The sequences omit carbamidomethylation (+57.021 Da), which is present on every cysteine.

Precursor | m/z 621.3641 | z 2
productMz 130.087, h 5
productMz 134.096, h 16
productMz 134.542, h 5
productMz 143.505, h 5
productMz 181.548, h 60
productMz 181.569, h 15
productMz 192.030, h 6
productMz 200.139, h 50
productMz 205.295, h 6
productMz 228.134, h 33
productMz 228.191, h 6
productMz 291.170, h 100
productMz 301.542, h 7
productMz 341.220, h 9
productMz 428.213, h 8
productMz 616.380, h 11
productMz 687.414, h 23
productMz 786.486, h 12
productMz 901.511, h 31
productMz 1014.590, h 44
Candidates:
1. NILDVASGALLR 90%
PTMs: none
Chemical formula: C54H96N16O17
Precursor error: -0.2 ppm
Share of listed intensity explained: 47%
Protein: Transducin beta-like protein 3 (Tbl3, Q8C4J7)
Taxon: Mus musculus
Precursor neutral mass: 1240.714 Da
Residues the ladder does not order: N1-I2, S7-R12
Annotation: 616.380 (y_6+), 687.414 (y_7+), 786.486 (y_8+), 901.511 (y_9+), 1014.590 (y_10+), 228.134 (b_2+), 341.220 (b_3+), 200.139 (a_2+)

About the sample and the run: The sample was taken from Mus musculus. Immortalized mouse bone-marrow-derived macrophages were stimulated with hexa-acylated Kdo2-lipid A or tetra-acylated lipid IVa extracellularly, by transfection, or by Pam3CSK4 priming followed by transfection (non-canonical inflammasome stimulation), and profiled by label-free proteomics. These runs are a pilot comparing acyloxyacyl hydrolase (AOAH) knockout and wild-type macrophages under double stimulation with Kdo2-lipid A. Recorded for this sample: strain: immortalized bone-marrow-derived macrophages (iBMDM); material: cells; genotype: AOAH knockout; treatment: Pam3CSK4 priming then transfected Kdo2-lipid A (double stimulation); time: 6 h priming then 24 h transfection. Proteins were proteolysed with trypsin. Instrument: LTQ Orbitrap Elite, HCD.